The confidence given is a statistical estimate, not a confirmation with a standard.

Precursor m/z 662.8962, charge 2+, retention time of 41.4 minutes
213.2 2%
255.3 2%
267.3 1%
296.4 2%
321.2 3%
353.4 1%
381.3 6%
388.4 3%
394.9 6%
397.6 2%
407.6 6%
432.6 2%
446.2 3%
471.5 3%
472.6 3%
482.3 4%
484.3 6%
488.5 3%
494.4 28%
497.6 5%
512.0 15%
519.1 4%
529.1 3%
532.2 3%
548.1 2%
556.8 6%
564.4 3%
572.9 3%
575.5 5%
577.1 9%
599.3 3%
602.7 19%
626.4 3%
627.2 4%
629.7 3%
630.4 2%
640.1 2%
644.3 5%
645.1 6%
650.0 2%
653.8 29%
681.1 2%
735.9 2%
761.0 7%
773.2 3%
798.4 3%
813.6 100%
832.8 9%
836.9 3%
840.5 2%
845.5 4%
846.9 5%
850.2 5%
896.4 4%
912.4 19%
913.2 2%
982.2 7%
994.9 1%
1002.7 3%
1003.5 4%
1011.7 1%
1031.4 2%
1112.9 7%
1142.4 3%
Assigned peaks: y7+ 813.6, y8+ 912.4, y10++ 556.8, b5-H2O+ 494.4, a5+ 484.3, precursor-H2O++ 653.8
Putative peptide: VLTVVPLDEALR (prob. 90%)
Explained intensity: 45%
Bonds covered: 3 of 11
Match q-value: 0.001
From protein: ATP synthase subunit delta (atpH_2, A0A1F2PHD7)
Species: Acetobacterium wieringae
Measured neutral mass: 1323.778 Da
Order not fixed by the main ion series: V1-L2, T3-V4, P6-R12

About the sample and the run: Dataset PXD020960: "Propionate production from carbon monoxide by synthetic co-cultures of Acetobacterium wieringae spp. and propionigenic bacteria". Species in the dataset: Acetobacterium wieringae and Anaerotignum neopropionicum DSM 3847. Peptides were generated by digestion with trypsin. Spectra from LTQ Orbitrap, fragmentation method CID. Fragment tolerance: 0.5 m/z.